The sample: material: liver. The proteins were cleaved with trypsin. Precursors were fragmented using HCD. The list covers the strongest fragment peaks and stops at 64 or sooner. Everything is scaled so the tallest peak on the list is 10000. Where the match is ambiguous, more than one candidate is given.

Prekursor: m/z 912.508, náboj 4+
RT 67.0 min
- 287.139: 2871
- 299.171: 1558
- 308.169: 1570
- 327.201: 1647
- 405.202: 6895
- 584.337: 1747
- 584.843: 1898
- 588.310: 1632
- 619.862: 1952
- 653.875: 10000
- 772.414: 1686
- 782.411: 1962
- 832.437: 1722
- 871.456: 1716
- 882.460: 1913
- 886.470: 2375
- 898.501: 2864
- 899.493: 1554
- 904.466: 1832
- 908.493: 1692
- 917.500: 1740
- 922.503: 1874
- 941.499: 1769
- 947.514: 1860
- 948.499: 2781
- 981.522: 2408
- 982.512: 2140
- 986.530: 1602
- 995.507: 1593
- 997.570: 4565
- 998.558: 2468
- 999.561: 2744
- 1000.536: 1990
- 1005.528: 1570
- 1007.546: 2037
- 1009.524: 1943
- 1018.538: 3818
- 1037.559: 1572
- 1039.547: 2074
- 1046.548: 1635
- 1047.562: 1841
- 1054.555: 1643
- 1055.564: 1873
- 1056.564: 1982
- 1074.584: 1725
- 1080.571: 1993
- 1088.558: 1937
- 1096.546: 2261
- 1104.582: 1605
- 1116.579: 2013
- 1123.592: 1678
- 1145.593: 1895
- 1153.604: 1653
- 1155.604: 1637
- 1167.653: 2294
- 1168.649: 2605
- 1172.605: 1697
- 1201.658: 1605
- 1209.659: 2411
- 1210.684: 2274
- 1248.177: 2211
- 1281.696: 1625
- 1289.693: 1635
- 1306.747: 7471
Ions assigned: [(653.875, "y12²⁺"), (1306.747, "y12"), (997.570, "b11"), (898.501, "b10"), (999.561, "y9"), (886.470, "y8"), (982.512, "y9-NH3"), (1039.547, "y19-NH3²⁺"), (619.862, "b14²⁺"), (584.843, "b13²⁺+i"), (584.337, "b13²⁺"), (327.201, "GAVV internal"), (588.310, "y5"), (308.169, "b7²⁺"), (299.171, "LNA internal")]
First choice: AGATTGRIVAVIGAVVDVQFDEGLPPILNALEVQGR with an M+1 precursor - tentative; or AGTATGRIVAVIGAVVDVQFDEGLPPILNALEVQGR with an M+1 precursor - speculative
More than one sequence is compatible with the scan.